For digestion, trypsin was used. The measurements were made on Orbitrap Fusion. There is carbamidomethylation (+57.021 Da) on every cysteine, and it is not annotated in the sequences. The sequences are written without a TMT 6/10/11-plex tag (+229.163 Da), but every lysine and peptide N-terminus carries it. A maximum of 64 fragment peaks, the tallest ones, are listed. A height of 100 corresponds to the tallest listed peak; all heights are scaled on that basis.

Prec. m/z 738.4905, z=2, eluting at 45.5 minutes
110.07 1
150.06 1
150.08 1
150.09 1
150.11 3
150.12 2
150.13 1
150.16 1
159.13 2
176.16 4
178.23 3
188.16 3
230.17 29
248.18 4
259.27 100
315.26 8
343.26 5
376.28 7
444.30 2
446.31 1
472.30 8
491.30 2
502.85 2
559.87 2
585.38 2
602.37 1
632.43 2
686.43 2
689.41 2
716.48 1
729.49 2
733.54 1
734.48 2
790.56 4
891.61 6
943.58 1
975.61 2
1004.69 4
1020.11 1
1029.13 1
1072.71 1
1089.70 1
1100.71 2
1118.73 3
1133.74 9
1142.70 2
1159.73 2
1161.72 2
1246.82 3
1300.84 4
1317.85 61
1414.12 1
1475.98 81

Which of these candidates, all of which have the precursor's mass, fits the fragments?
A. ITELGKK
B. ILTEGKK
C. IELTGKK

The answer is C. A count of matched b and y ions gives 8 for A, 7 for B and 13 for C.

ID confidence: very high, 99%
Fragment assignments:
m/z 376.28: y1 +K
m/z 733.54: y2 +K
m/z 790.56: y3 +G
m/z 891.61: y4 +T
m/z 446.31: y4^2
m/z 1004.69: y5 +L
m/z 502.85: y5^2
m/z 1133.74: y6 +E
m/z 343.26: b1 +I
m/z 472.30: b2 +E
m/z 585.38: b3 +L
m/z 686.43: b4 +T
m/z 1100.71: b6 +GK
m/z 315.26: a1
m/z 444.30: a2
m/z 1072.71: a6
m/z 729.49: prec-H2O^2
m/z 1475.98: prec
m/z 230.17: tag ion